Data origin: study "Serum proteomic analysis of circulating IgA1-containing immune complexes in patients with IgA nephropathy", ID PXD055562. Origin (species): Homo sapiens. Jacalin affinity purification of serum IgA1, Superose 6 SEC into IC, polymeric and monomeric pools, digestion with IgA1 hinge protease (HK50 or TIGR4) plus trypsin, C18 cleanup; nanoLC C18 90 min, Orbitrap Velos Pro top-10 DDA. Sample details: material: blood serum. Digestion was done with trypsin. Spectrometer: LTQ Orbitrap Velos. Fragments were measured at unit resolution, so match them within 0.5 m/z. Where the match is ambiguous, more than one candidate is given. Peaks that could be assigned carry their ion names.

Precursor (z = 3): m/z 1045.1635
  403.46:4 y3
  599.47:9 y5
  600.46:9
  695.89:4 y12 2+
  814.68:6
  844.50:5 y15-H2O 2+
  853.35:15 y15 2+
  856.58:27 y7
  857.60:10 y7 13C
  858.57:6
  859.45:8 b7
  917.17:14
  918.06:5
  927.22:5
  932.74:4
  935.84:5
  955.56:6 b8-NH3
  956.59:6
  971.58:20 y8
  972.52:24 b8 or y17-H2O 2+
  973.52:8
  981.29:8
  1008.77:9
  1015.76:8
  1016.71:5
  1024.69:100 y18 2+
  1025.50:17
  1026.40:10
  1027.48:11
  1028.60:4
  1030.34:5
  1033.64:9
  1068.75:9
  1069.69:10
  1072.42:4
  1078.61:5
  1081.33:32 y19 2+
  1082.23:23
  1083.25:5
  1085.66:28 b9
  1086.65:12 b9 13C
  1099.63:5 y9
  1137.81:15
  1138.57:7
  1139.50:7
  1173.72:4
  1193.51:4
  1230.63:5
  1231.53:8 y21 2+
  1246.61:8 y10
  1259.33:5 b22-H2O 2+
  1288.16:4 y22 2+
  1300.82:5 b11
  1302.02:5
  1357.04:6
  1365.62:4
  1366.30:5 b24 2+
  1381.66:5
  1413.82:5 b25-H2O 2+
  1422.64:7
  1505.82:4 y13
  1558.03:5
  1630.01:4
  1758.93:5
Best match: LQETSNWLLSQQQ[Deamidated]ADGSFQDPC[Carbamidomethyl]PVLDR, 15% or LQETSNWLLSQQQADGSFQDPC[Carbamidomethyl]PVLDR isolated at M+1, 10% or LQETSNWLLSQQ[Deamidated]QADGSFQDPC[Carbamidomethyl]PVLDR, 5% or LQETSNWLLSQ[Deamidated]QQADGSFQDPC[Carbamidomethyl]PVLDR, 5%
Measured neutral mass: 3132.469 Da